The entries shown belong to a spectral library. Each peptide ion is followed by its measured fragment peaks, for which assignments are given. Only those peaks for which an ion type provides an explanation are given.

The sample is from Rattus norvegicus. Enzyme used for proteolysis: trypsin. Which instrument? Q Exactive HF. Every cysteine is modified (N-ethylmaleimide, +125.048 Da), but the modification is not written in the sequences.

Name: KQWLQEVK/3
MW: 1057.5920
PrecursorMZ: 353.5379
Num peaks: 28
84.04 34 Imm-E-H2O
84.08 68 Imm-K-NH3
86.10 100 Imm-L/I
101.07 22 Imm-Q
101.11 7 a1
120.08 6 b2-H2O 2+
129.10 62 y1-H2O
130.09 39 y1-NH3
147.11 60 y1
159.09 10 Imm-W
222.12 7 b3 2+
228.17 6 y2-H2O
239.15 11 b2-H2O
240.10 8 QE-H2O internal
240.13 15 b2-NH3
246.18 33 y2
257.16 11 b2
258.11 10 QE internal
315.14 7 QW internal
357.22 20 y3-H2O
375.22 7 y3
425.23 5 b3-H2O
426.21 7 b3-NH3
443.24 20 b3
485.27 9 y4-H2O
486.25 36 y4-NH3
503.28 8 y4
556.32 8 b4
Estimated probability: 0.99

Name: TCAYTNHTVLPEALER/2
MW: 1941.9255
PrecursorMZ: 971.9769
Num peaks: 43
136.07 6 Imm-Y
175.12 32 y1
252.11 6 NH internal
298.14 6 PEA internal
302.12 12 a2
330.11 23 b2
401.15 37 b3
417.24 7 y3
488.28 21 y4
573.82 6 y10-H2O 2+
582.82 6 y10 2+
631.34 5 y11-NH3 2+
639.83 10 y11 2+
681.86 6 y12-NH3 2+
690.36 8 y12 2+
697.35 7 y6-NH3
714.38 100 y6
763.39 8 y13-NH3 2+
771.89 11 y13 2+
798.90 7 y14-NH3 2+
807.41 13 y14 2+
827.46 52 y7
888.36 11 a7
898.36 6 b7-H2O
916.35 19 b7
926.53 51 y8
962.97 32 precursor-H2O 2+
963.46 54 precursor-NH3 2+
999.41 8 b8-H2O
1000.38 5 b8-NH3
1017.41 13 b8
1027.58 99 y9
1098.47 14 b9-H2O
1099.45 5 b9-NH3
1116.47 16 b9
1146.61 7 y10-H2O
1164.63 46 y10
1212.52 8 b10-NH3
1229.55 17 b10
1278.69 27 y11
1362.69 6 y12-NH3
1379.73 25 y12
1542.80 8 y13
Estimated probability: 0.90